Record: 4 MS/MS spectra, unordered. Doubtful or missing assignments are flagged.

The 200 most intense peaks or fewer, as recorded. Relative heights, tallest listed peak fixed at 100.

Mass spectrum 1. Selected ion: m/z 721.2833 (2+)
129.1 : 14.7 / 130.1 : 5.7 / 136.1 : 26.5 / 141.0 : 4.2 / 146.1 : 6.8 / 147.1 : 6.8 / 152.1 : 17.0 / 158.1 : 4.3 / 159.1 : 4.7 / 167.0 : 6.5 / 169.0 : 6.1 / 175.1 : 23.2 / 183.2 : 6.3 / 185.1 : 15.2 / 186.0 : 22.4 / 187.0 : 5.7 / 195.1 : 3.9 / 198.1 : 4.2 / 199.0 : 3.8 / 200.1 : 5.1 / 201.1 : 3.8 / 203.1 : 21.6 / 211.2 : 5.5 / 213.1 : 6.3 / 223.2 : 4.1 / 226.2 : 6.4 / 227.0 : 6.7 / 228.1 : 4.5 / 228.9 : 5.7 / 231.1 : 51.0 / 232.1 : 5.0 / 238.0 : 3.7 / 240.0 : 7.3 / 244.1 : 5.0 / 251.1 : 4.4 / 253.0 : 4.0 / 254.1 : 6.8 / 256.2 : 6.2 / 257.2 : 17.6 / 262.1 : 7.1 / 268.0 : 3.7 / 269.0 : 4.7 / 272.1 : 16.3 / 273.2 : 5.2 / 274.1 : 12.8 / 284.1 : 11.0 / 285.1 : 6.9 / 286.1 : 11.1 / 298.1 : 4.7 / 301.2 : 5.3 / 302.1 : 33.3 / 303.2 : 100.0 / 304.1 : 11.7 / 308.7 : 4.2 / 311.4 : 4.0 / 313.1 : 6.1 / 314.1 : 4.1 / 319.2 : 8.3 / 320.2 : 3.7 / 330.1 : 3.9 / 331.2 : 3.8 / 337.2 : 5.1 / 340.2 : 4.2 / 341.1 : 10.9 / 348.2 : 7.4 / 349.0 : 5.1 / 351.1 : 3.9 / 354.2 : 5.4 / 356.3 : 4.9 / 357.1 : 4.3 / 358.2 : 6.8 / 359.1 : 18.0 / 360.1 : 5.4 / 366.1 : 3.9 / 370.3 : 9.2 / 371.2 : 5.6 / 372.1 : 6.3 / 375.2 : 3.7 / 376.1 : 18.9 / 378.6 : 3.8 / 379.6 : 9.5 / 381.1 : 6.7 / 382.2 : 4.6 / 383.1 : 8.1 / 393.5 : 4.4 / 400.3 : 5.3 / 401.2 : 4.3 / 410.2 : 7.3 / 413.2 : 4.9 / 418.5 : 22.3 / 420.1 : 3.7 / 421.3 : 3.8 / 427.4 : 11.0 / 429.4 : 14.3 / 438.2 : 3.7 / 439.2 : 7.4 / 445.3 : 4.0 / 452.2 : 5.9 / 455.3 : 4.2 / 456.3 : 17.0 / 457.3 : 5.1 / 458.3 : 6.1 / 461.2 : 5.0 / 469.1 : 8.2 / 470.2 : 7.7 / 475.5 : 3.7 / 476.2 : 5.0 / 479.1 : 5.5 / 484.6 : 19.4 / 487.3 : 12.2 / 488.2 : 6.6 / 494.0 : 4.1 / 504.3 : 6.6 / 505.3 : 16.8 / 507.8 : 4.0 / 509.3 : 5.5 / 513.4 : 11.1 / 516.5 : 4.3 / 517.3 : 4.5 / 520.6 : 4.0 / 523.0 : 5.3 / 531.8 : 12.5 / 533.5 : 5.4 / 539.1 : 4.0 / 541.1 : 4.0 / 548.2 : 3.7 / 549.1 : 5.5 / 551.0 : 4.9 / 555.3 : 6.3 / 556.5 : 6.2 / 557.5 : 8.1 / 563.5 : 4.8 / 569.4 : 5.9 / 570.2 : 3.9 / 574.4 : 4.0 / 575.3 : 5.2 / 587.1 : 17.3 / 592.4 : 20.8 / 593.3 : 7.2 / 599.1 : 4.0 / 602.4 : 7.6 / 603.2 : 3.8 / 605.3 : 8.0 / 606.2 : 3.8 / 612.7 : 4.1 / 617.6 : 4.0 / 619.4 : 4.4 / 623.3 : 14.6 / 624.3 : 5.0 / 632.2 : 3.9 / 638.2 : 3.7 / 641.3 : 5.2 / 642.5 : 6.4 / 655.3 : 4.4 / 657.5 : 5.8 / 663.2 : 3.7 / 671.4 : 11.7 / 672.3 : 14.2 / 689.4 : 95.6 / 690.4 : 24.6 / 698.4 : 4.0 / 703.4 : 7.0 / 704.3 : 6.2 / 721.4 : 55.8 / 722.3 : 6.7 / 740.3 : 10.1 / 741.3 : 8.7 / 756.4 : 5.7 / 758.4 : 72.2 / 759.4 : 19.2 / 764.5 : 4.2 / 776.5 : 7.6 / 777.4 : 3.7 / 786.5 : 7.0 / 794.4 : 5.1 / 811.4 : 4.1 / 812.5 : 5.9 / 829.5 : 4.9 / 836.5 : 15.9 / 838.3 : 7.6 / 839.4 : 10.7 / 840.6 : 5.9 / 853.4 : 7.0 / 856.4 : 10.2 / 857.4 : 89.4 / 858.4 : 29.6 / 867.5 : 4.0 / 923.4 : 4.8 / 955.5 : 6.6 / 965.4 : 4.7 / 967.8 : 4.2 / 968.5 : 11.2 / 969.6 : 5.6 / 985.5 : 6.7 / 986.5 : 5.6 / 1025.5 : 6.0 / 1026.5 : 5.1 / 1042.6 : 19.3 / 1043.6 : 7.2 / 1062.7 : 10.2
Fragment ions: 175.1 = y1; 203.1 = a2; 213.1 = b2-18; 231.1 = b2; 274.1 = a3; 284.1 = b3-18; 302.1 = b3; 303.2 = y2; 341.1 = b4-18; 359.1 = b4; 360.1 = b4 isotope; 487.3 = b5 or y4-18; 505.3 = y4; 592.4 = y5; 593.3 = y5 isotope; 655.3 = b7-98; 689.4 = y6; 690.4 = y6 isotope; 758.4 = y7-98; 759.4 = y7-98 isotope; 839.4 = b9-98 or y7-17; 856.4 = y7; 857.4 = y8-98; 858.4 = y8-98 isotope; 985.5 = y9-98; 1042.6 = y10-98; 1043.6 = y10-98 isotope
Interpretation: DDAGQVS(ph)PSSDQR [0.99]
Backbone bonds with an ion: 9 of 12

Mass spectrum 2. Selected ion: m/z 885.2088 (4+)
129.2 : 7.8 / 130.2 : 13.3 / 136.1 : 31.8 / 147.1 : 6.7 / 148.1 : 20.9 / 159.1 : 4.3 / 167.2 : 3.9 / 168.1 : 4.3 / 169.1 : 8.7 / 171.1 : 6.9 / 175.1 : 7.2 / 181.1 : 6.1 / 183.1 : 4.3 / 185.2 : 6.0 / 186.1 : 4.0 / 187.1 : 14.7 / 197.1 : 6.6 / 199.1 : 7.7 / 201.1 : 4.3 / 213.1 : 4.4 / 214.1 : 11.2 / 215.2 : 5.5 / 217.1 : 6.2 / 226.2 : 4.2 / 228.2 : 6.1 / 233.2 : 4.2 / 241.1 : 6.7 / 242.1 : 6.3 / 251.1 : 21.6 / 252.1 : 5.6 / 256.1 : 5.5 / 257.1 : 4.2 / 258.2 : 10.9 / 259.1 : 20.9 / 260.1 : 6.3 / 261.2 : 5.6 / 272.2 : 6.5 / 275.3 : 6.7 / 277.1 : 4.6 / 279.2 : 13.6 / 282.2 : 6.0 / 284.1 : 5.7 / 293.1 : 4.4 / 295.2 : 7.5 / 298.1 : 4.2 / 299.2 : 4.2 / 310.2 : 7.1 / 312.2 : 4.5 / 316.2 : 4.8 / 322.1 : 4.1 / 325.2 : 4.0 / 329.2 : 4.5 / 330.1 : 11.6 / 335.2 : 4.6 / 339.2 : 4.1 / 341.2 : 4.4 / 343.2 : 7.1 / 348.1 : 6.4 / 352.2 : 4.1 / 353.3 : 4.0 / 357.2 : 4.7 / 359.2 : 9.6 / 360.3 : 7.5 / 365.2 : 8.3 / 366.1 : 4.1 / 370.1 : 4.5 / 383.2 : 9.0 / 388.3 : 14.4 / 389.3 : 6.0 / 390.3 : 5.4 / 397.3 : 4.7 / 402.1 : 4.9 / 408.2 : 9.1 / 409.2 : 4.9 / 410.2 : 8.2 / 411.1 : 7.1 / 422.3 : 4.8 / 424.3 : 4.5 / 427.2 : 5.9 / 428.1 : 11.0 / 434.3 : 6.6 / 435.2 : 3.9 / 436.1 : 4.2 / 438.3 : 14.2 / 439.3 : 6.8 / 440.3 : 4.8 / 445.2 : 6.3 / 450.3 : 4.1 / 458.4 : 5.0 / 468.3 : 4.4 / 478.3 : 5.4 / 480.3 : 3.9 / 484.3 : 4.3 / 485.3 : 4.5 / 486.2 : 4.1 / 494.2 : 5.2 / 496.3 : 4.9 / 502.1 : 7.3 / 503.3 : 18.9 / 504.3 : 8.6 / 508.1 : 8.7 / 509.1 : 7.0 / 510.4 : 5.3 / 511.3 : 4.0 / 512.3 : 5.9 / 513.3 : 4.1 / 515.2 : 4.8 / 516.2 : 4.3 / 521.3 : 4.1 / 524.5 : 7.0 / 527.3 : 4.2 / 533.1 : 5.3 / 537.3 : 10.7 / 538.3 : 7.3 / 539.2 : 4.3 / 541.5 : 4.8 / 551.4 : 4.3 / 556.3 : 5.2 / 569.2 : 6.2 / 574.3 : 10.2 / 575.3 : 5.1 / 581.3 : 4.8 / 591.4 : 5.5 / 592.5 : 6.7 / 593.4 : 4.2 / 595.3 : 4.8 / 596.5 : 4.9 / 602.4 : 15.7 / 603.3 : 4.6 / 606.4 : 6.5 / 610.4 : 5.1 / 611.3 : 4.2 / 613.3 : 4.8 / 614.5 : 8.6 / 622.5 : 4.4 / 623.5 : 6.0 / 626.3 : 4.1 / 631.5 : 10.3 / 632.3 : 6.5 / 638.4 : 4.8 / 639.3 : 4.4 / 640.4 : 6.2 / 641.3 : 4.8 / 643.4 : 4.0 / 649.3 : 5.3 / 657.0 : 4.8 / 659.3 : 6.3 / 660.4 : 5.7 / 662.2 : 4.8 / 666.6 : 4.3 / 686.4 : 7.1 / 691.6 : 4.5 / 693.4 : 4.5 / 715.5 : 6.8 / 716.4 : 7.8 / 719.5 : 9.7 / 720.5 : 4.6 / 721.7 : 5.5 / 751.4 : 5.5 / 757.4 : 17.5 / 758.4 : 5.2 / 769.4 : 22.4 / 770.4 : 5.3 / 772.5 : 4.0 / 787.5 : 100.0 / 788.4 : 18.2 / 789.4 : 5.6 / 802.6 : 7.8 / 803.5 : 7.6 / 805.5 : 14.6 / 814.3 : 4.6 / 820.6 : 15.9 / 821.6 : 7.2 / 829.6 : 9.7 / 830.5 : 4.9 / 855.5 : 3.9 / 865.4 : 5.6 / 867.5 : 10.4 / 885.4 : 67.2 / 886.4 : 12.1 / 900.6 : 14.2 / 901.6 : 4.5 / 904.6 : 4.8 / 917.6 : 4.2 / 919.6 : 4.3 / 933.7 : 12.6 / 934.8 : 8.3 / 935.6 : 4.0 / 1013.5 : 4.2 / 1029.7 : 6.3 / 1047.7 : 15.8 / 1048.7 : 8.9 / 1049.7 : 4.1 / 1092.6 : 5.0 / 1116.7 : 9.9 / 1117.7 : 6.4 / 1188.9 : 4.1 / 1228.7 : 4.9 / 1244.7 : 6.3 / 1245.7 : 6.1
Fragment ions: 226.2 = b2; 258.2 = y2-17; 275.3 = y2; 388.3 = y3; 438.3 = b4; 503.3 = y4; 504.3 = y4 isotope; 602.4 = y5; 603.3 = y5 isotope; 606.4 = b6; 719.5 = b7; 720.5 = b7 isotope; 820.6 = b8; 821.6 = b8 isotope; 829.6 = y7; 830.5 = y7 isotope; 900.6 = y8; 901.6 = y8 isotope; 933.7 = b9; 934.8 = b9 isotope; 1047.7 = b10; 1048.7 = b10 isotope; 1116.7 = y10; 1117.7 = y10 isotope; 1244.7 = y12; 1245.7 = y12 isotope
Interpretation: KPVLPALTINPTIAEGPS(ph)PTSEGASEANLVDLQK [0.65]; alternatively KPVLPALTINPTIAEGPSPTS(ph)EGASEANLVDLQK [0.15]; alternatively KPVLPALTINPTIAEGPSPT(ph)SEGASEANLVDLQK [0.15]

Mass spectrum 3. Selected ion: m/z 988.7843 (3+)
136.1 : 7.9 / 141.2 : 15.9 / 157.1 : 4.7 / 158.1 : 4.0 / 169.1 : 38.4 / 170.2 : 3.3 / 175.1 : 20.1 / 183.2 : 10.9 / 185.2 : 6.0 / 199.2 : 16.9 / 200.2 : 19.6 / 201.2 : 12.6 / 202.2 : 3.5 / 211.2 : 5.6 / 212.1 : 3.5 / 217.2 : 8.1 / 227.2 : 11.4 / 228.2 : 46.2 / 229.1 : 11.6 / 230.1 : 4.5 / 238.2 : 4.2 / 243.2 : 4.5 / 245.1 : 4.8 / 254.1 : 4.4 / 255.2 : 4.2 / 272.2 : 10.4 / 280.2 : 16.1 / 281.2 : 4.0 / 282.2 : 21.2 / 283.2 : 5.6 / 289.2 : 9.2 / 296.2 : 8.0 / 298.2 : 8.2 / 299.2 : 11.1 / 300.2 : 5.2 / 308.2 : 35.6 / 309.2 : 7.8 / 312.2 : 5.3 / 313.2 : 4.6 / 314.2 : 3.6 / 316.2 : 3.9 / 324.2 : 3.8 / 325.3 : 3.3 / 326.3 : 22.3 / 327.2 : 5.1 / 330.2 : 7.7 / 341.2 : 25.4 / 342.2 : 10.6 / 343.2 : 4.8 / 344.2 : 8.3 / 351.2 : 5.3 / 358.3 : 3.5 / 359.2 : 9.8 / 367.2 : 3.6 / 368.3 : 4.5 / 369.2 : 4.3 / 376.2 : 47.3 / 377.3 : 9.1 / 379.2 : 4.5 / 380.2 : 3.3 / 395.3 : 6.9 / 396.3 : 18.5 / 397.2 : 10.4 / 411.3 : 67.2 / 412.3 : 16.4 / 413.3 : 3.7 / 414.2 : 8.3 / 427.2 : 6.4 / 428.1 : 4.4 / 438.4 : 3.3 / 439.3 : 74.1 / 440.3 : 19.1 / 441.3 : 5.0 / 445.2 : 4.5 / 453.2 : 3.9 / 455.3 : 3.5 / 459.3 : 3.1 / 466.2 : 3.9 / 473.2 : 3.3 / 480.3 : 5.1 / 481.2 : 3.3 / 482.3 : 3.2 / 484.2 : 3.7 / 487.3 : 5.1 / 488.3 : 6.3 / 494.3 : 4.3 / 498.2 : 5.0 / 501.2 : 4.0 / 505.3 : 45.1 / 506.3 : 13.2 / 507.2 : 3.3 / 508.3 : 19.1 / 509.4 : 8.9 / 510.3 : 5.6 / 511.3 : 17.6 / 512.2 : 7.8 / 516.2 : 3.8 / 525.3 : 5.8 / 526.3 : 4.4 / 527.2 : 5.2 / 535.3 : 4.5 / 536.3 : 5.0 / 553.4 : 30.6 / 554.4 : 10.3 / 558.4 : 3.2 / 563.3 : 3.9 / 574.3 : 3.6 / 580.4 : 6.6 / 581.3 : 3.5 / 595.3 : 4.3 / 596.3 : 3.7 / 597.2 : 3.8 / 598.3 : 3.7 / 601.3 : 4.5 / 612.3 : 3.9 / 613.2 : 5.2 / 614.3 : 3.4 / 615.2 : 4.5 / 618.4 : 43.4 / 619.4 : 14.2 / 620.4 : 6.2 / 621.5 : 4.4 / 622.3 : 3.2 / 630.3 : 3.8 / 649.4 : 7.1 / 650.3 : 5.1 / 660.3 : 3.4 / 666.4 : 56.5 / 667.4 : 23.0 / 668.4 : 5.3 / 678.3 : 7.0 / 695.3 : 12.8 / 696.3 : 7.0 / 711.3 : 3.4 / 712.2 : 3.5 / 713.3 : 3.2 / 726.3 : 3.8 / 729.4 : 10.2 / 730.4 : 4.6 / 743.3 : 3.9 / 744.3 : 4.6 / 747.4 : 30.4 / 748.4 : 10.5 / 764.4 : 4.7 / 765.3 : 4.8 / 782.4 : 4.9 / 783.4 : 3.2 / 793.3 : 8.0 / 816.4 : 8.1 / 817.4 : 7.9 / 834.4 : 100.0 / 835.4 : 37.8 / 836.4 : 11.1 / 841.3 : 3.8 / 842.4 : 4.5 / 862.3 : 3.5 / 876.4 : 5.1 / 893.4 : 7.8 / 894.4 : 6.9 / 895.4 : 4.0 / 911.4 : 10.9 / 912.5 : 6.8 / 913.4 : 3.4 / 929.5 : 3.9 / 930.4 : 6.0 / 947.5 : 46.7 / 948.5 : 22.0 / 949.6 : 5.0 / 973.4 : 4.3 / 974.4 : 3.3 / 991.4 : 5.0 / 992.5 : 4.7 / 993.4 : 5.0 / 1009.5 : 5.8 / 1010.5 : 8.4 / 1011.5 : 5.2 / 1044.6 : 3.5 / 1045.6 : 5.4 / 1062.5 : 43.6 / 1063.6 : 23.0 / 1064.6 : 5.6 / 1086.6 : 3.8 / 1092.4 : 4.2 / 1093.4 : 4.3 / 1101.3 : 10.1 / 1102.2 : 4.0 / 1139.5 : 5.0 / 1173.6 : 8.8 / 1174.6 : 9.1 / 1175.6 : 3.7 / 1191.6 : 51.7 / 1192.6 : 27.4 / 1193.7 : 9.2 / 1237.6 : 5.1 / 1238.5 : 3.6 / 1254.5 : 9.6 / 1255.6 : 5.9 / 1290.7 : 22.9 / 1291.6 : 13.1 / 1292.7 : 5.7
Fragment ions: 175.1 = y1; 185.2 = a2; 272.2 = y2-17; 289.2 = y2; 298.2 = a3; 308.2 = b3-18; 326.3 = b3; 359.2 = y3-17; 376.2 = y3; 377.3 = y3 isotope; 411.3 = a4; 439.3 = b4; 440.3 = b4 isotope; 505.3 = y4; 506.3 = y4 isotope; 553.4 = b5; 554.4 = b5 isotope; 618.4 = y5; 619.4 = y5 isotope; 666.4 = b6; 667.4 = b6 isotope; 729.4 = y6-18; 747.4 = y6; 748.4 = y6 isotope; 816.4 = y7-18 or b8-18; 834.4 = y7; 835.4 = y7 isotope; 947.5 = y8; 948.5 = y8 isotope; 1062.5 = y9; 1063.6 = y9 isotope; 1173.6 = y10-18; 1191.6 = y10; 1192.6 = y10 isotope; 1254.5 = y22-18^2; 1290.7 = y11; 1291.6 = y11 isotope
Interpretation: (pyro)-QTLINIPALNDSDS(ph)EVEDISEIESNR [0.60]; alternatively (pyro)-QTLINIPALNDS(ph)DSEVEDISEIESNR [0.40]

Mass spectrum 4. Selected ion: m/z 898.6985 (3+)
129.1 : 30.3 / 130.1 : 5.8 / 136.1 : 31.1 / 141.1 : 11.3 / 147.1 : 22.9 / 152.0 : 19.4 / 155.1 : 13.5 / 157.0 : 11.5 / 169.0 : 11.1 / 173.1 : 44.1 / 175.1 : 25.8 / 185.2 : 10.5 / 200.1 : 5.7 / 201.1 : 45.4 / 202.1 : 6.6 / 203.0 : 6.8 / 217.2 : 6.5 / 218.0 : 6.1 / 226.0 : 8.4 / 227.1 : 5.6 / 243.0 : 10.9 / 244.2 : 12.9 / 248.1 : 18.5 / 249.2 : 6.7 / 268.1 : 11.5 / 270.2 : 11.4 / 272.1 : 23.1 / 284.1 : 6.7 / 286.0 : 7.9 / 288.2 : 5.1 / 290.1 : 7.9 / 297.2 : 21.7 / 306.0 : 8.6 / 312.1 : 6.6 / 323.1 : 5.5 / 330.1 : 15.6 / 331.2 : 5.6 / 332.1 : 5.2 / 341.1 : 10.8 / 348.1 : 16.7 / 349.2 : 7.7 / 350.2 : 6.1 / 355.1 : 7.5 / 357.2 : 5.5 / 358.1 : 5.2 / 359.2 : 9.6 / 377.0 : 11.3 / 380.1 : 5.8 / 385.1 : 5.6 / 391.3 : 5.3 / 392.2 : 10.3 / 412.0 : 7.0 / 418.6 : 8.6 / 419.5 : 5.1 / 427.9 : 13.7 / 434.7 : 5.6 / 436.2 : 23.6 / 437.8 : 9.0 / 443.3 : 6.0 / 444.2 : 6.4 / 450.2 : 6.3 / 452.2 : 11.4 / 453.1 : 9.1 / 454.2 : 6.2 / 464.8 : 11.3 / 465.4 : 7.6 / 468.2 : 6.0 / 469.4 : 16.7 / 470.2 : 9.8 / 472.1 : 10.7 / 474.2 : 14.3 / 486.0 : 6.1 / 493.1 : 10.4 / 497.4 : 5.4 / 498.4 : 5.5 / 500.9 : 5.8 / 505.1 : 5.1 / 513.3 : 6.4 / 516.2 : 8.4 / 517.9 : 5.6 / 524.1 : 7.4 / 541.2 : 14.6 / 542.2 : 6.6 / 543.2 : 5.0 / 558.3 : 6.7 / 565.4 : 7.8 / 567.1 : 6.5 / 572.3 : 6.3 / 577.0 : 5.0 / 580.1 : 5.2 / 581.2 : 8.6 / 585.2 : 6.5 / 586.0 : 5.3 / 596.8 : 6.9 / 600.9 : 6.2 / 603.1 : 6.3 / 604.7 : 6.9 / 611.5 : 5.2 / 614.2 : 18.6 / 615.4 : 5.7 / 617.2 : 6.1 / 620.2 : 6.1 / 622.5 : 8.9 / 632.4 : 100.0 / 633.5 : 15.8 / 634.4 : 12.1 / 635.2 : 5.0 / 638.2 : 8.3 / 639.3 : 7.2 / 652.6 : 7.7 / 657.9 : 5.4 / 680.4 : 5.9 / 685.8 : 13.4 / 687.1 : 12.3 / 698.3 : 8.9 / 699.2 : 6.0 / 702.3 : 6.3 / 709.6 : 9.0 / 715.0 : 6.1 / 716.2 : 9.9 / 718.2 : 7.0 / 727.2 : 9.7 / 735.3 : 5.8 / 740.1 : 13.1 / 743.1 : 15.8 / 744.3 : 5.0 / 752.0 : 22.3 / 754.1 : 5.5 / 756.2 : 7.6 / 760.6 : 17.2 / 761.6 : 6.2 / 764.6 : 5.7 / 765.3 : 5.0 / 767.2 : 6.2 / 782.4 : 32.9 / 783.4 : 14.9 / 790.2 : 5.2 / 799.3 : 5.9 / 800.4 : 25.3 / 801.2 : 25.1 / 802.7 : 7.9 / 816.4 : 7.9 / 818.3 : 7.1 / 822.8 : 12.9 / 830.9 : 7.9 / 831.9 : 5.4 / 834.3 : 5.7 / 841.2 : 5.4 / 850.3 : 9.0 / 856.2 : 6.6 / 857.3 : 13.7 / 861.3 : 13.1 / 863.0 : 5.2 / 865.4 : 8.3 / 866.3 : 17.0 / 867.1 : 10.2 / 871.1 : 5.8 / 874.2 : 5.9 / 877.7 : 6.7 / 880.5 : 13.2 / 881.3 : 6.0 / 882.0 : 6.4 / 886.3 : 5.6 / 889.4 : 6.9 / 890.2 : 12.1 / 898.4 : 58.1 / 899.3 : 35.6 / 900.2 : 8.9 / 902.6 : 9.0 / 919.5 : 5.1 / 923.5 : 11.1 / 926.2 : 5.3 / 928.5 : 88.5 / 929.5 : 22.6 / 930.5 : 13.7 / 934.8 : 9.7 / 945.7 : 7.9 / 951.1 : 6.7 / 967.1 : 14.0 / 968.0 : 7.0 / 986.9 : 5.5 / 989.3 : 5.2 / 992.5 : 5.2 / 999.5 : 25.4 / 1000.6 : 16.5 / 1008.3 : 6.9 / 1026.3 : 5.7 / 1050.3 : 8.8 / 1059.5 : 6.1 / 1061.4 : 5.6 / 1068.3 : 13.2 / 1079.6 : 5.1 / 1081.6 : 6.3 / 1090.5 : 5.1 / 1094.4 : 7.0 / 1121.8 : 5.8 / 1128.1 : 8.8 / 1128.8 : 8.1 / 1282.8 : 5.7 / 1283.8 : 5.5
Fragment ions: 129.1 = y1-18; 147.1 = y1; 173.1 = a2; 175.1 = y3^2; 201.1 = b2; 248.1 = y2; 268.1 = y5^2; 288.2 = b3; 436.2 = y4; 444.2 = b5-18; 464.8 = y9^2; 622.5 = y12^2; 632.4 = y6; 633.5 = y6 isotope; 687.1 = y13^2; 760.6 = y7; 761.6 = y7 isotope; 866.3 = b9; 923.5 = y18-98^2 or b18-18^2; 928.5 = y9; 929.5 = y9 isotope; 999.5 = y10; 1000.6 = y10 isotope; 1050.3 = b11-18; 1068.3 = b11
Interpretation: AESSSDSSDSDSS(ph)EDEAPAKPVSTTK [0.25]; alternatively AESSSDSSDSDS(ph)SEDEAPAKPVSTTK [0.20]; alternatively AESSSDSSDS(ph)DSSEDEAPAKPVSTTK [0.20]; alternatively AES(ph)SSDSSDSDSSEDEAPAKPVSTTK [0.10]

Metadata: Material from Mus musculus was analysed. Run on Orbitrap Fusion Lumos. Expect fragment mass errors of up to 0.5 m/z.